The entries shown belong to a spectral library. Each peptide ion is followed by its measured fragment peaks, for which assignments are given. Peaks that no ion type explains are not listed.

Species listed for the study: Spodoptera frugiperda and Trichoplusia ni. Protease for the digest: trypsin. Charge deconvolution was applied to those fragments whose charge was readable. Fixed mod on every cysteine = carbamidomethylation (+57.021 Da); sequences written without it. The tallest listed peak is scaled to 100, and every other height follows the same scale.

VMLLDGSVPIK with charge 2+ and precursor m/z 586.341
129.101[15] = y1-H2O
147.113[17] = y1
203.121[100] = a2
231.117[38] = b2
357.251[84] = y3
457.277[34] = b4
715.409[38] = y7
828.484[24] = y8
941.561[57] = y9
Reliability: 99%

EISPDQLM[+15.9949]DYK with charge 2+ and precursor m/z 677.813
129.102[3] = y1-H2O
130.086[2] = y1-NH3
136.076[2] = imm(Y)
147.113[9] = y1
157.098[6] = int. SP-CO
185.093[7] = int. SP
201.122[1] = int. IS
213.087[8] = int. PD
215.139[64] = a2
225.124[9] = b2-H2O
243.134[15] = b2
244.092[1] = int. DQ
282.108[1] = int. SPD-H2O
292.167[2] = y2-H2O
300.120[4] = int. SPD
310.177[25] = y2
312.155[20] = b3-H2O
330.165[3] = b3
341.146[11] = int. PDQ
425.203[7] = y3
428.177[5] = int. SPDQ
454.231[3] = int. PDQL
508.243[6] = y4-CH4SO
524.236[2] = b5-H2O
548.238[1] = y9-NH3^2+
572.240[15] = y4
601.265[3] = int. PDQLM[+15.9949]
621.326[5] = y5-CH4SO
652.294[4] = b6-H2O
685.325[16] = y5
716.293[16] = int. PDQLM[+15.9949]D
749.388[6] = y6-CH4SO
795.364[2] = y6-H2O
796.358[8] = y6-NH3
813.383[15] = y6
864.411[13] = y7-CH4SO
911.384[2] = y7-NH3
928.408[31] = y7
961.464[44] = y8-CH4SO
1007.450[2] = y8-H2O
1025.461[100] = y8
1048.497[33] = y9-CH4SO
1094.486[4] = y9-H2O
1112.494[59] = y9
Reliability: 99%